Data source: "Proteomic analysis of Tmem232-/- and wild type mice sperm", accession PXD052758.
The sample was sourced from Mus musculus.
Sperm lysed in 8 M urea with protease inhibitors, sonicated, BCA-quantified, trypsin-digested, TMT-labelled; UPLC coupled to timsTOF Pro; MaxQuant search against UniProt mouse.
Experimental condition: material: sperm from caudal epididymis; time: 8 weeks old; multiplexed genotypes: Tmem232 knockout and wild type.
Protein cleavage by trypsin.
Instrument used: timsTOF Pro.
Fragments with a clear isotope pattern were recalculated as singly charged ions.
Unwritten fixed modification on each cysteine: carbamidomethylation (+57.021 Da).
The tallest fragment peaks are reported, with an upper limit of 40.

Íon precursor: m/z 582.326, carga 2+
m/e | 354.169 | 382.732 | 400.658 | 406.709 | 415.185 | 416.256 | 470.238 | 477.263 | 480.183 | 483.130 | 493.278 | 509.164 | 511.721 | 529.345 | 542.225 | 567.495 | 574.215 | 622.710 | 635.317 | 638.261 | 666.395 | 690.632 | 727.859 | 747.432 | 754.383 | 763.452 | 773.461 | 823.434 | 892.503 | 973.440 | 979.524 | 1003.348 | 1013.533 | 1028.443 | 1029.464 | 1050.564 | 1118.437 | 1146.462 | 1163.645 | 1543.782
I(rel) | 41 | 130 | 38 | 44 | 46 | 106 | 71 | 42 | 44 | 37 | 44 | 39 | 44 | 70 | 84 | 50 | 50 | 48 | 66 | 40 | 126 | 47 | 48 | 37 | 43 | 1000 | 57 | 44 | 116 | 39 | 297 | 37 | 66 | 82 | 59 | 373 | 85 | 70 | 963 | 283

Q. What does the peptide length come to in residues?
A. Length: 10 residues.

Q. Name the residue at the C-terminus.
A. Arginine, written R.

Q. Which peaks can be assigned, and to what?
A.
| m/z | ion |
|---|---|
| 416.256 | y3 |
| 529.345 | y4 |
| 666.395 | y5 |
| 763.452 | y6 |
| 892.503 | y7 |
| 979.524 | y8 |
| 1050.564 | y9 |
| 635.317 | b6 |
| 1163.645 | p |

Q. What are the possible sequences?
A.
#1 IASEPHILQR (99%)

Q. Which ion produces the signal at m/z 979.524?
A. m/z 979.524 is identified as y8, representing the last 8 residues (SEPHILQR), charge 1+.

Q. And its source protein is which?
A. Acid sphingomyelinase-like phosphodiesterase 3b (Smpdl3b, P58242), residues 382 to 391.

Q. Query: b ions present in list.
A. b6.

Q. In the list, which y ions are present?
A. y3, y4, y5, y6, y7, y8 and y9.